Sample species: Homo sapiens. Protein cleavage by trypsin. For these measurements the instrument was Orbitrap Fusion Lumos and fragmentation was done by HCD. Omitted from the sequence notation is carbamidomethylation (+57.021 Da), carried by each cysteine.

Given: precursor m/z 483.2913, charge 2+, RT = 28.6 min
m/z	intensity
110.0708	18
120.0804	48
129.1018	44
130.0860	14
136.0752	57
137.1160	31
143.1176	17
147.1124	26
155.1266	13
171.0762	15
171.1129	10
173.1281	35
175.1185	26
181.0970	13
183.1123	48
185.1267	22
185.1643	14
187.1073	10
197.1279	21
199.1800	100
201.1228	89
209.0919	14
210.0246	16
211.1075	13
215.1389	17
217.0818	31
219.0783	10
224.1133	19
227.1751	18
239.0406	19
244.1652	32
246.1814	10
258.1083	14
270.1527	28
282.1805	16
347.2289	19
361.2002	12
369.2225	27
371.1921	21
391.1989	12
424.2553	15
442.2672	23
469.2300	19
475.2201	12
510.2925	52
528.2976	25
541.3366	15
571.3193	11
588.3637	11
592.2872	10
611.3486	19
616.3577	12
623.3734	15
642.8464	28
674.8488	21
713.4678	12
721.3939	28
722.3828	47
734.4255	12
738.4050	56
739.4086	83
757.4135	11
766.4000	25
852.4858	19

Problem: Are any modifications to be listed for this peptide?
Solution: Yes, the peptide is modified: a heavy SILAC label on K8.

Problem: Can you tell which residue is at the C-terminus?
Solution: Lysine, written K.

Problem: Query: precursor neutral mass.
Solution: Applying (m/z − 1.00728) × 2 yields 964.568 Da.

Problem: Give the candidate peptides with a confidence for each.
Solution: LIQEIVDK[Label:13C(6)15N(2)] (confidence 99%)

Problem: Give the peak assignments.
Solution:
- 155.13: y1
- 270.15: y2
- 369.22: y3
- 611.35: y5
- 739.41: y6
- 852.49: y7
- 227.18: b2
- 137.12: y1-18
- 721.39: y6-18
- 722.38: y6-17
- 361.20: y6-18(2+)
- 199.18: a2
- 371.19: internal IQE